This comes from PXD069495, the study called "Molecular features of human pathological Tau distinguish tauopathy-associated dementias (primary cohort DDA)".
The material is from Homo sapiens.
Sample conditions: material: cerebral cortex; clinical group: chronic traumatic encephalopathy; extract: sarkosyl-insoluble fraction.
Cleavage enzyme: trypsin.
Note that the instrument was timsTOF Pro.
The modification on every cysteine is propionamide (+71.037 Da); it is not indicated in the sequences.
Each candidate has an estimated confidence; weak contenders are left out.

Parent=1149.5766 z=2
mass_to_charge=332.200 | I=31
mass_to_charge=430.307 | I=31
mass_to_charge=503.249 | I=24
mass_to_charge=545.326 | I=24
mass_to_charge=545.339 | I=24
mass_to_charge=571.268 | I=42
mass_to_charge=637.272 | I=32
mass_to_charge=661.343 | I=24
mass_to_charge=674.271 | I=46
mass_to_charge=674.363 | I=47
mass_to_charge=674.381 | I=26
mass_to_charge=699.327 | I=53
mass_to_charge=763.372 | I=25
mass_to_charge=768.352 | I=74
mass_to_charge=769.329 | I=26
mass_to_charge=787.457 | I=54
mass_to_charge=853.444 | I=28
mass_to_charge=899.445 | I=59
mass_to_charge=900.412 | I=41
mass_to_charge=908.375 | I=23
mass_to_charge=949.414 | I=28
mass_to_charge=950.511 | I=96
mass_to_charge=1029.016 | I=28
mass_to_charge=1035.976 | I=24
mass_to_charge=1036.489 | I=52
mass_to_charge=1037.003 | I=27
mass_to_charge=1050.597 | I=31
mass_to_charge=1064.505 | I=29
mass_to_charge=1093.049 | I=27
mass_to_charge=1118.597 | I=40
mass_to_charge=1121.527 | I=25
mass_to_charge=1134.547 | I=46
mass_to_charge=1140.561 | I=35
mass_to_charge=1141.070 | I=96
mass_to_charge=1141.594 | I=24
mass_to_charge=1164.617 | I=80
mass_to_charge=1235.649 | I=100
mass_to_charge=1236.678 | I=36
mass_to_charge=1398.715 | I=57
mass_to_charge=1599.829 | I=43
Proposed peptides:
- IINDDQSLYADVYLEDGLIK with an M+1 precursor (prob. 70%)
Observed mass: 2297.139 Da (M+1 peak)
Fragment matches: 430.307: y4, 545.326: y5, 571.268: b5, 674.381: y6, 699.327: b6, 768.352: b7-H2O, 769.329: b7-NH3, 787.457: y7, 899.445: b8, 950.511: y8, 1140.561: precursor-NH3^2, 1141.070: precursor-NH3^2 13C, 1164.617: y10, 1235.649: y11, 1398.715: y12